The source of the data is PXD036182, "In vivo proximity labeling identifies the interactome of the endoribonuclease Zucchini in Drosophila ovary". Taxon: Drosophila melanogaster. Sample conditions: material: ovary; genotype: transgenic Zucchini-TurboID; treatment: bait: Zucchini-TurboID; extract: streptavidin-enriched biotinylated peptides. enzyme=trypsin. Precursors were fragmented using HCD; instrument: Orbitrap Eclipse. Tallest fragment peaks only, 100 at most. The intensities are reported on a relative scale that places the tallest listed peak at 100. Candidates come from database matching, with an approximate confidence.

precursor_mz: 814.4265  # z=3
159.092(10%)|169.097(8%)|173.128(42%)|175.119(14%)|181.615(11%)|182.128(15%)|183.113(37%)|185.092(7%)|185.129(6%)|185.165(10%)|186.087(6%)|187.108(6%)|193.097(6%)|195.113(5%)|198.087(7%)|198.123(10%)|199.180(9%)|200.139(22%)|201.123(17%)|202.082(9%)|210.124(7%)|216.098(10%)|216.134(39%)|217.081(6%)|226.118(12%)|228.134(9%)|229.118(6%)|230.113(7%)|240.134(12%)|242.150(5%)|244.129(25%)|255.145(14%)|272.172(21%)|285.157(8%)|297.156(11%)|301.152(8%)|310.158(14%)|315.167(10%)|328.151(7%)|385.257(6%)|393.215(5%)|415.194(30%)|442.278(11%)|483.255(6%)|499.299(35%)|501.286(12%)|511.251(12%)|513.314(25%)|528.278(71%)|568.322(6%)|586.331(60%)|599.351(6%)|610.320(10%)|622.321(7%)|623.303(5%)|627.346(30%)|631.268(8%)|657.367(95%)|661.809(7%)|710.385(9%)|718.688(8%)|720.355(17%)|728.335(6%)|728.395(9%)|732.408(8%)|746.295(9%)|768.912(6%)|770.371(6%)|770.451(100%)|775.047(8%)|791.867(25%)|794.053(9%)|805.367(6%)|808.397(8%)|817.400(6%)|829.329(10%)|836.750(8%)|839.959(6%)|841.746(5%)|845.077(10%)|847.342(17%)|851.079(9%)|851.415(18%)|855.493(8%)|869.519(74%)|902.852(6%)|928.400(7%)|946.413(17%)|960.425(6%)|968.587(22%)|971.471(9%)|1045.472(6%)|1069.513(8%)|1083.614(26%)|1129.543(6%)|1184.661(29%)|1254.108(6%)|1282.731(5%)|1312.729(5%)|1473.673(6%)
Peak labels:
y1: 175.119
y2: 272.172
y3: 385.257
y4: 442.278
y5: 499.299
y6: 586.331
y7: 657.367
y8: 770.451
y9: 869.519
y10: 968.587
y11: 1083.614
y12: 1184.661
y13: 1312.729
b2: 244.129
b3: 301.152
b4: 415.194
b5: 528.278
b6: 627.346
b7: 728.395
b11: 1129.543
b14: 1473.673
y2-NH3: 255.145
y6-H2O: 568.322
y6-NH3^2: 285.157
b2-H2O: 226.118
b5-NH3: 511.251
b6-NH3: 610.320
b7-H2O: 710.385
a2: 216.134
a6: 599.351
VT-CO internal: 173.128
VT-H2O internal: 183.113
IA internal: 185.129
ASG-H2O internal: 198.087
NI-CO internal: 200.139
VT internal: 201.123
SGG internal: 202.082
ASG internal: 216.098
TD internal: 217.081
NI internal: 228.134
QT internal: 230.113
SGGL internal: 315.167
Call: [Carbamidomethyl]-SVGNIVTGTDQQTDVVIASGGLPR (65%)